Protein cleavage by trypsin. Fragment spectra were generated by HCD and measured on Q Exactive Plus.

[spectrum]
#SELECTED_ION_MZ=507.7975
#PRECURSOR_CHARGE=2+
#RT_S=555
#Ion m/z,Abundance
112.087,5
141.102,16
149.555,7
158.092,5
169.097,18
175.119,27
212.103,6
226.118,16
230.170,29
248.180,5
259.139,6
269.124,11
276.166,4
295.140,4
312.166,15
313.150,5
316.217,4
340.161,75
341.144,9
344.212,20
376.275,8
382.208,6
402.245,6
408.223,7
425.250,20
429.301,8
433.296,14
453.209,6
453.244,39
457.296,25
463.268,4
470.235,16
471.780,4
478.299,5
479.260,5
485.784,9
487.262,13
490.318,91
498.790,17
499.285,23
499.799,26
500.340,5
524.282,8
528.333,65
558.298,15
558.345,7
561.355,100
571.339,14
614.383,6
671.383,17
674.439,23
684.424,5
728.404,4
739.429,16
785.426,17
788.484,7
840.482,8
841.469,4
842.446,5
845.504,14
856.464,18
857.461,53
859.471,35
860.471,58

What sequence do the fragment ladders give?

The precursor has m/z 507.7975 and charge 2+, which gives a neutral mass of 1013.580 Da.

y ladder, starting at 19.018 for water plus a proton, read from the C-terminus:
y1 175.119: +156.101 = R
y2 276.166: +101.047 = T
y4 487.262: +211.096 = a gap that may be N + P (this step gives no order)
y5 558.298: +71.036 = A
y6 671.383: +113.085 = L/I
From the end of the y ladder to the whole peptide (MH+): 343.20 = N with the terminal +229.16

Reading the b ions from the N-terminus, with a proton (1.007) as the start:
b1 344.212: +343.205 = N with the terminal +229.16
b2 457.296: +113.084 = L/I
b3 528.333: +71.037 = A
b5 739.429: +211.096 = a gap that may be N + P (this step gives no order)
b6 840.482: +101.053 = T
Beyond the last b ion, up to the whole peptide (MH+, less water): 156.10 = R

These steps get as far as [TMT6plex]-NLA(211.096 Da)TR, leaving the gaps open. Mass does not tell L from I, so L stands for either.

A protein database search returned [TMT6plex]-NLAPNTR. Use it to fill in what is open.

PN weighs 211.096, for the gap of 211.096.
Total: 1013.582 Da calculated, 1013.580 Da from the precursor.

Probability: 95%
Annotated peaks: 112.087 [immonium R-NH3]; 158.092 [y1-NH3]; 175.119 [y1]; 230.170 [intact tag]; 259.139 [y2-NH3]; 276.166 [y2]; 295.140 [PNT-H2O internal]; 313.150 [PNT internal]; 316.217 [a1]; 344.212 [b1]; 429.301 [a2]; 457.296 [b2]; 470.235 [y4-NH3]; 487.262 [y4]; 498.790 [p-H2O 2+]; 499.285 [p-NH3 2+]; 500.340 [a3]; 528.333 [b3]; 558.298 [y5]; 671.383 [y6]; 739.429 [b5]; 840.482 [b6]